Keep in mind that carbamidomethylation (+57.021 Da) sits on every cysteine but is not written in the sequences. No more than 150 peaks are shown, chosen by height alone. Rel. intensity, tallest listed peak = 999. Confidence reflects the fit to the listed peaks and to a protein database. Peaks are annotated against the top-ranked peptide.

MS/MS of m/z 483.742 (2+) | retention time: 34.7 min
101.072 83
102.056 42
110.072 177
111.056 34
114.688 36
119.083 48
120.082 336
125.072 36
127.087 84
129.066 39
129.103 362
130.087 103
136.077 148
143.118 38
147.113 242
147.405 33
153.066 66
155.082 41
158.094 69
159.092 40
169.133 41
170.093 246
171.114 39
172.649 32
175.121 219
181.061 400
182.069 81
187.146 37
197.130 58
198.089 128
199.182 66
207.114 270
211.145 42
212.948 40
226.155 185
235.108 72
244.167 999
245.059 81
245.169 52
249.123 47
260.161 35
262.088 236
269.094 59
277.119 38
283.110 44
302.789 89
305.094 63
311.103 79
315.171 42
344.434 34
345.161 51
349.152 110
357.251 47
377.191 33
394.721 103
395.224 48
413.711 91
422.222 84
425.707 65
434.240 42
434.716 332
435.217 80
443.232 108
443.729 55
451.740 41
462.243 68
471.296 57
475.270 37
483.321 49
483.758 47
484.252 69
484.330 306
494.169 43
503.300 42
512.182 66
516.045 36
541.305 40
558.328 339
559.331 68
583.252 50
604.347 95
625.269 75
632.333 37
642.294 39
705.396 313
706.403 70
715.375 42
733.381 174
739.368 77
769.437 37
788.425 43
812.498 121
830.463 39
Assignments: y(1) = 147.113; y(2) = 244.167; y(3) = 357.251; y(4) = 471.296; y(5) = 558.328; y(6) = 705.396; b(2) = 262.088; y(1)-H2O = 129.103; y(1)-NH3 = 130.087; y(2)-H2O = 226.155; y(5)-NH3 = 541.305; b(2)-CH4SO = 198.089; b(2)-NH3 = 245.059; precursor-CH4SO²⁺ = 451.740; internal-FSN = 349.152; imm(F) = 120.082; y(2) 13C = 245.169; y(5) 13C = 559.331; y(6) 13C = 706.403
Hits:
  NM(+15.99)FSNLPK - 99%
Calculated monoisotopic mass: 965.4641 Da; Intensity explained: 39%; Bond coverage: 6 of 7; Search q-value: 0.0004; Measured neutral mass: 965.469 Da

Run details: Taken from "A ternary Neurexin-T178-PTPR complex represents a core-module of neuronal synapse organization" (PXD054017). The study's record names Mus musculus and Rattus norvegicus. The sample was digested using trypsin. MS/MS fragmentation: HCD.